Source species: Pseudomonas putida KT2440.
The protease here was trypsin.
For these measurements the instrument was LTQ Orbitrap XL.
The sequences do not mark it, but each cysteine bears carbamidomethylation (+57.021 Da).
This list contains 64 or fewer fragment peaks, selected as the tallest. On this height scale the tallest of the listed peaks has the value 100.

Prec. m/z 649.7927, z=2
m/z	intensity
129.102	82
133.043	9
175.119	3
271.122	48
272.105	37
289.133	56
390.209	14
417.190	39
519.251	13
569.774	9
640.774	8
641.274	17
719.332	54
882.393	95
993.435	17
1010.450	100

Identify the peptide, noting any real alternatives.
CKQYAEESGAR - almost certain

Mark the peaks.
1010.450 -> y9 | 882.393 -> y8 | 289.133 -> b2 | 719.332 -> y7 | 271.122 -> b2-H2O | 417.190 -> b3 | 272.105 -> b2-NH3 | 993.435 -> y9-NH3 | 641.274 -> precursor-NH3 2+ | 390.209 -> y4 | 519.251 -> y5 | 133.043 -> a1 | 569.774 -> y10 2+ | 175.119 -> y1

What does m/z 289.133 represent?
m/z 289.133 is b2: the first 2 residues (CK), charge 1+.